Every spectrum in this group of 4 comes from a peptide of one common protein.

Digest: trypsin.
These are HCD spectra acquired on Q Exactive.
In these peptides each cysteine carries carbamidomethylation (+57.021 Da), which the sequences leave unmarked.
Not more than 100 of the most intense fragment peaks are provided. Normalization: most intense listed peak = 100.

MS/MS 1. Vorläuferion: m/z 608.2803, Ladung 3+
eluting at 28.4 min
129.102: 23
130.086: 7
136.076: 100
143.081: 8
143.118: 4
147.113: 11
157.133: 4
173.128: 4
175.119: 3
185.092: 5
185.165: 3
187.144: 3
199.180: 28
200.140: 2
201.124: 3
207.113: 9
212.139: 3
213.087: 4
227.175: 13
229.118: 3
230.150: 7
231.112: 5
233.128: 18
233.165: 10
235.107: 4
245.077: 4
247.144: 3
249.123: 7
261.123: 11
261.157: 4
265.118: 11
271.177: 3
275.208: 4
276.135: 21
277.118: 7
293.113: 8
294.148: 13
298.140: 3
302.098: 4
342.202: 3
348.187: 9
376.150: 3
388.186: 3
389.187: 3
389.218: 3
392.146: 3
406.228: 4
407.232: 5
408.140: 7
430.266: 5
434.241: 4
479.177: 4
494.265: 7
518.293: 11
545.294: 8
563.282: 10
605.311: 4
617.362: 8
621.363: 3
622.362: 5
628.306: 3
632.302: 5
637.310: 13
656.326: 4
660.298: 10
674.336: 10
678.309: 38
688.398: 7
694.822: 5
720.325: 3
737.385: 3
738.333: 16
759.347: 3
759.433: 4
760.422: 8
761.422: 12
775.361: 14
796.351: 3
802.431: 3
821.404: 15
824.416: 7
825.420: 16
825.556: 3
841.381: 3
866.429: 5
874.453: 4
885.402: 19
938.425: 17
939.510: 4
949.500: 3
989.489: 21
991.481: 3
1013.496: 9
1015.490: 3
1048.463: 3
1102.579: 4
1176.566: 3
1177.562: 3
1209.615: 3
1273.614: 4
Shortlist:
1. KAAYEDPYFEDSLM(+15.99)K: 0.99
Ions assigned:
ion	m/z
y1+	147.113
y2+	294.148
y3+	407.232
y4+	494.265
y6+	738.333
y7+	885.402
y8+	1048.463
b2+	200.140
b3+	271.177
b4+	434.241
b5+	563.282
b6+	678.309
b7+	775.361
b7++	388.186
b8+	938.425
y1-H2O+	129.102
y1-NH3+	130.086
y2-CH4SO+	230.150
y2-NH3+	277.118
y4-CH4SO+	430.266
y5-CH4SO+	545.294
y6-CH4SO+	674.336
y6-H2O+	720.325
y7-CH4SO+	821.404
b6-H2O+	660.298
internal DPY	376.150
internal FED	392.146
internal YED	408.140
internal AYED	479.177
immonium Y	136.076

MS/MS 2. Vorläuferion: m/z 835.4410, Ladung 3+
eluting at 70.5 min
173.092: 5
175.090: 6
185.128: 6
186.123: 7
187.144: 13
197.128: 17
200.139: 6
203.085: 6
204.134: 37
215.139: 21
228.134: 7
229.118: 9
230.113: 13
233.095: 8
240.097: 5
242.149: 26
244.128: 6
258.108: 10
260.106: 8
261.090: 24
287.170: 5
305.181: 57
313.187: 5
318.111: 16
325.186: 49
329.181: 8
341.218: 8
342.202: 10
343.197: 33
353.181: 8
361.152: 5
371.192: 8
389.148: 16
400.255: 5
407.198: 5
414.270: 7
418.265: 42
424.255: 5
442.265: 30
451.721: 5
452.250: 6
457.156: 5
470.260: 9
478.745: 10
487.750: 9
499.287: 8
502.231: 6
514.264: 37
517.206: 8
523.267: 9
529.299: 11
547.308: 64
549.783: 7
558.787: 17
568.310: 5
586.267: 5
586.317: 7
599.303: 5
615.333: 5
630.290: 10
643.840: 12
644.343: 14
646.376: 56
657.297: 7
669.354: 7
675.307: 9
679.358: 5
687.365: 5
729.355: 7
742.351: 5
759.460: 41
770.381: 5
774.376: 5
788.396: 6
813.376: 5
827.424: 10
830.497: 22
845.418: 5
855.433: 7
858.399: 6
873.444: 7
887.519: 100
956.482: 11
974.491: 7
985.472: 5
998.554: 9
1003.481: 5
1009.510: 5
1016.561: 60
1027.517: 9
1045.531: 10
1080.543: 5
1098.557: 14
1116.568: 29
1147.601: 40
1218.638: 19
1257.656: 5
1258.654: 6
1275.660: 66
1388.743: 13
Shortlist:
1. ITQVGSTWTAAIGAMEGALVELTGK: 0.99
Ions assigned:
ion	m/z
y2+	204.134
y3+	305.181
y4+	418.265
y5+	547.308
y6+	646.376
y7+	759.460
y8+	830.497
y9+	887.519
y10+	1016.561
y11+	1147.601
y12+	1218.638
y13+	1275.660
y14+	1388.743
b2+	215.139
b3+	343.197
b4+	442.265
b5+	499.287
b6+	586.317
b7+	687.365
b8+	873.444
b9+	974.491
b10+	1045.531
b11+	1116.568
y2-H2O+	186.123
y3-H2O+	287.170
y4-H2O+	400.255
y5-H2O+	529.299
y10-H2O+	998.554
y13-H2O+	1257.656
b2-H2O+	197.128
b3-H2O+	325.186
b4-H2O+	424.255
b6-H2O+	568.310
b7-H2O+	669.354
b8-H2O+	855.433
b9-H2O+	956.482
b10-H2O+	1027.517
b11-H2O+	1098.557
a2+	187.144
a4+	414.270
internal TA	173.092
internal AM-CO	175.090
internal AI	185.128
internal QV-CO	200.139
internal AM	203.085
internal QV	228.134
internal VE	229.118
internal TQ	230.113
internal ME-CO	233.095
internal EGA-H2O	240.097
internal AIG	242.149
internal VGS	244.128
internal EGA	258.108
internal GAM	260.106
internal ME	261.090
internal AAIG	313.187
internal MEG	318.111
internal TQV	329.181
internal GALV	341.218
internal LVE	342.202
internal EGAL	371.192
internal GAME	389.148
y13-H2O+ isotope	1258.654

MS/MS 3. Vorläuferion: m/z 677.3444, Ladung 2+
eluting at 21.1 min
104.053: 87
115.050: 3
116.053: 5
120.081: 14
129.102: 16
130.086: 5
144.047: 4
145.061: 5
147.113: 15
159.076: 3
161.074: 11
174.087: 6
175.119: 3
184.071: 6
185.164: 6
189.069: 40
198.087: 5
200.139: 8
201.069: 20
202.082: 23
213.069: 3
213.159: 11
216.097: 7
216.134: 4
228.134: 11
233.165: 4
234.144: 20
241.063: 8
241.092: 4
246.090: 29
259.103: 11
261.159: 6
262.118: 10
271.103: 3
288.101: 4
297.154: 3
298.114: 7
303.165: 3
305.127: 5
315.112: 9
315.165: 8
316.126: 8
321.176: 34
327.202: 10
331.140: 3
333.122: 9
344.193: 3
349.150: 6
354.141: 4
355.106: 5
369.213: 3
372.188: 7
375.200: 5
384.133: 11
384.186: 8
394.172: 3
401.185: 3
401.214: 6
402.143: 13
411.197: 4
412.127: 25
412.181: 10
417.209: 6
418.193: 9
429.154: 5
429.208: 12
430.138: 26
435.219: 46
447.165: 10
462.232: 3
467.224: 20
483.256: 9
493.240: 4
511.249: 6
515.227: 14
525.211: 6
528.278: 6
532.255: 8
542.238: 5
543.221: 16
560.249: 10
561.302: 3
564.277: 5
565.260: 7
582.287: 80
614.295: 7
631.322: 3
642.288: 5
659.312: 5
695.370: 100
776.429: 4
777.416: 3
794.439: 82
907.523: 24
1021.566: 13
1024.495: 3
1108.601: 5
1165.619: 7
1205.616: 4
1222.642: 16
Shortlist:
1. MGGSNLVIFNSSK: 0.99
Ions assigned:
ion	m/z
y1+	147.113
y2+	234.144
y3+	321.176
y4+	435.219
y5+	582.287
y6+	695.370
y7+	794.439
y8+	907.523
y9+	1021.566
y10+	1108.601
y11+	1165.619
y12+	1222.642
b2+	189.069
b3+	246.090
b4+	333.122
b5+	447.165
b6+	560.249
b7+	659.312
y1-H2O+	129.102
y1-NH3+	130.086
y2-H2O+	216.134
y3-H2O+	303.165
y4-H2O+	417.209
y4-NH3+	418.193
y5-H2O+	564.277
y5-NH3+	565.260
y7-H2O+	776.429
y7-NH3+	777.416
y12-NH3+	1205.616
b4-H2O+	315.112
b5-H2O+	429.154
b5-NH3+	430.138
b6-H2O+	542.238
b6-NH3+	543.221
b7-NH3+	642.288
a2+	161.074
a4+	305.127
a6+	532.255
a7+	631.322
internal GG	115.050
internal GS	145.061
internal SN-CO	174.087
internal SN-H2O	184.071
internal LV-CO	185.164
internal NL-CO	200.139
internal SN	202.082
internal LV	213.159
internal NL	228.134
internal IF-CO	233.165
internal GSN-H2O	241.092
internal GSN	259.103
internal IF	261.159
internal FN	262.118
internal SNL-H2O	297.154
internal SNL	315.165
internal GGSN	316.126
internal NLV	327.202
internal FNS-H2O	331.140
internal FNS	349.150
internal GSNL	372.188
internal IFN	375.200
internal IFNS	462.232
immonium M	104.053
immonium F	120.081

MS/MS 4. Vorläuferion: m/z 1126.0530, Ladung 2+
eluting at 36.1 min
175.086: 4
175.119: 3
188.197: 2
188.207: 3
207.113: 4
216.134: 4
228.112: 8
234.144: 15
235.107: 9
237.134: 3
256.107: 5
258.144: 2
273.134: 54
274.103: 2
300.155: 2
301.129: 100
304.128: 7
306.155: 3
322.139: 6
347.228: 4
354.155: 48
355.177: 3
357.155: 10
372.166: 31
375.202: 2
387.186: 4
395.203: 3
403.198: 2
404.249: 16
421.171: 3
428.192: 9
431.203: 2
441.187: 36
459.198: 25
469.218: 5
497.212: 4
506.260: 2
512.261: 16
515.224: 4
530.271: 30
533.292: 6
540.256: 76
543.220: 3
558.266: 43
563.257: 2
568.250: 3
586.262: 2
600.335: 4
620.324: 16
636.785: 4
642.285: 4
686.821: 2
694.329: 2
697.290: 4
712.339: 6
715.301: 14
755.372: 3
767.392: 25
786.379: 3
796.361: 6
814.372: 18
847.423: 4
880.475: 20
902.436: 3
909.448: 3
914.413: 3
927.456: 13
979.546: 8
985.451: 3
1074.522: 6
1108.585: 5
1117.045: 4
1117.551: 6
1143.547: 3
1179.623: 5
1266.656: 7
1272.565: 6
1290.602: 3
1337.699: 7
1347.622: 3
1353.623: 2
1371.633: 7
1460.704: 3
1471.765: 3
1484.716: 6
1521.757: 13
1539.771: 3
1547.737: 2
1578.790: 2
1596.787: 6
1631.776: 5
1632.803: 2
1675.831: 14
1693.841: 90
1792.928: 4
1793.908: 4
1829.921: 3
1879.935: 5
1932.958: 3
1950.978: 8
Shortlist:
1. HYASVPGW(+15.99)ASAEVIFSEGLSK: 0.90
Ions assigned:
ion	m/z
y2+	234.144
y3+	347.228
y4+	404.249
y5+	533.292
y6+	620.324
y7+	767.392
y8+	880.475
y9+	979.546
y10+	1108.585
y11+	1179.623
y12+	1266.656
y13+	1337.699
y14+	1539.771
y15+	1596.787
y16+	1693.841
y16++	847.423
y18+	1879.935
y19+	1950.978
b2+	301.129
b3+	372.166
b4+	459.198
b5+	558.266
b7+	712.339
b8+	914.413
b9+	985.451
b12+	1272.565
b12++	636.785
b13+	1371.633
b14+	1484.716
b15+	1631.776
y2-H2O+	216.134
y14-H2O+	1521.757
y15-H2O+	1578.790
y16-H2O+	1675.831
y19-H2O+	1932.958
b3-H2O+	354.155
b4-H2O+	441.187
b5-H2O+	540.256
b7-H2O+	694.329
b11-H2O++	563.257
b13-H2O+	1353.623
a2+	273.134
a4+	431.203
a5+	530.271
parent-H2O++	1117.045
internal YA-CO	207.113
internal YA	235.107
internal ASV	258.144
internal SEG	274.103
internal AEV	300.155
internal YAS-H2O	304.128
internal YAS	322.139
internal PGW(+15.99)	357.155
internal SAEV	387.186
internal FSEG	421.171
internal PGW(+15.99)A	428.192
internal PGW(+15.99)AS	515.224
internal PGW(+15.99)ASA	586.262
parent-H2O++ isotope	1117.551

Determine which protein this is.
Extracellular solute-binding protein family 1 (Cthe_1020, A3DE73, Acetivibrio thermocellus).

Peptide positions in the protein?
ITQVGSTWTAAIGAMEGALVELTGK (109-133), MGGSNLVIFNSSK (332-344), KAAYEDPYFEDSLMK (376-390), HYASVPGWASAEVIFSEGLSK (402-422).

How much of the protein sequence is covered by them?
Of the 459 residues in the protein, the peptides cover 74, or 16%.